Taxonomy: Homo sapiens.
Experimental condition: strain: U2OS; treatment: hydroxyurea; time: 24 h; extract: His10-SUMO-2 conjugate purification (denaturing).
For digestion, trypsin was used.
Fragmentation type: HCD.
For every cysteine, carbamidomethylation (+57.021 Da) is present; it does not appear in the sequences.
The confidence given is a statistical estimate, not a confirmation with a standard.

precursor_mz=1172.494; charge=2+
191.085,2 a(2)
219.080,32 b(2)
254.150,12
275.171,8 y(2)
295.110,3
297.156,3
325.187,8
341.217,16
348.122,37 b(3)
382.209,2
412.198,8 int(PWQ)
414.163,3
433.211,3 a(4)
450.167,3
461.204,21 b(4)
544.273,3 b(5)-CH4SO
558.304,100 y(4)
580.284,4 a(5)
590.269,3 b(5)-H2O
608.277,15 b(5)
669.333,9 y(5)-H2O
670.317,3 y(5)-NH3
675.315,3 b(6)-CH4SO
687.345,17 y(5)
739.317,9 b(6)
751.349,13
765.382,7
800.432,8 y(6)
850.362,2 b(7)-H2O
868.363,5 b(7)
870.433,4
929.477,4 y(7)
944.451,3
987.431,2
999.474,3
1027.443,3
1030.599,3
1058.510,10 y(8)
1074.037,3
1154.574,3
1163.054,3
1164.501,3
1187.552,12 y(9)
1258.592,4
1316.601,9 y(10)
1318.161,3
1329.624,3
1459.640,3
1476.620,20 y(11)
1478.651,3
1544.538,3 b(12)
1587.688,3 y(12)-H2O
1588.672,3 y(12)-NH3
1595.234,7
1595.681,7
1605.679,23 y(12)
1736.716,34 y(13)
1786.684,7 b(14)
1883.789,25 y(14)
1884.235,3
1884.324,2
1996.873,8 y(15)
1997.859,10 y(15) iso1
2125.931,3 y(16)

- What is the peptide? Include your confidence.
  M(+15.99)AELFMECEEEELEPWQK (confidence 0.99)